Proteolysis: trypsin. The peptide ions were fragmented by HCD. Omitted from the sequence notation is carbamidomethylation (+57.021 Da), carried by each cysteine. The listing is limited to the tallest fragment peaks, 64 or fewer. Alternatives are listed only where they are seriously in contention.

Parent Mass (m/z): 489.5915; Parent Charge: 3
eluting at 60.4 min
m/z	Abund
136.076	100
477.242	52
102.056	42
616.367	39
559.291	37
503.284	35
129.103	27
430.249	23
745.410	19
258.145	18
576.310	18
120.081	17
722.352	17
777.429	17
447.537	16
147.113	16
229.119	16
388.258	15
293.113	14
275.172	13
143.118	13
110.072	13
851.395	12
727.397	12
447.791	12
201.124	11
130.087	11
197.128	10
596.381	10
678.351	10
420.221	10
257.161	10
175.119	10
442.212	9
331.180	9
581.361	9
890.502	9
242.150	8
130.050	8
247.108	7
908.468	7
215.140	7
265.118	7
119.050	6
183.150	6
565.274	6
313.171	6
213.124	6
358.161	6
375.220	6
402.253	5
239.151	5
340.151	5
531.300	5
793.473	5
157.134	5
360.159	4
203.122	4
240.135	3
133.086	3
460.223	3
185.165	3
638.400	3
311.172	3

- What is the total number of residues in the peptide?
  Its length is 12 residues.

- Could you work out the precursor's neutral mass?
  1465.753 Da, i.e. (m/z − 1.00728) × 3.

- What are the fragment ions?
  y1 at 147.113 | y2 at 275.172 | y3 at 388.258 | y4 at 503.284 | y5 at 616.367 | y6 at 745.410 | y7 at 908.468 | b3 at 331.180 | b4 at 430.249 | b5 at 559.291 | b6 at 722.352 | b7 at 851.395 | y1-H2O at 129.103 | y1-NH3 at 130.087 | y2-H2O at 257.161 | y2-NH3 at 258.145 | y6-H2O at 727.397 | b3-H2O at 313.171 | a4 at 402.253 | a5 at 531.300 | internal VE-CO at 201.124 | internal VE at 229.119 | internal LQ at 242.150 | internal EY-CO at 265.118 | internal EY at 293.113 | internal EID-H2O at 340.151 | internal EID at 358.161 | internal MVE at 360.159 | immonium E at 102.056 | immonium Y at 136.076

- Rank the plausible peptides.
  KAMVEYEIDLQK - 0.99

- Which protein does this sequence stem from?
  Poly [ADP-ribose] polymerase 1 (PARP1, P09874), residues 684 to 695.

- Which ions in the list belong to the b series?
  b3, b4, b5, b6 and b7.

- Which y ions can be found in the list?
  y1, y2, y3, y4, y5, y6 and y7.

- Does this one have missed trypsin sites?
  Number missed: 1, directly after K1.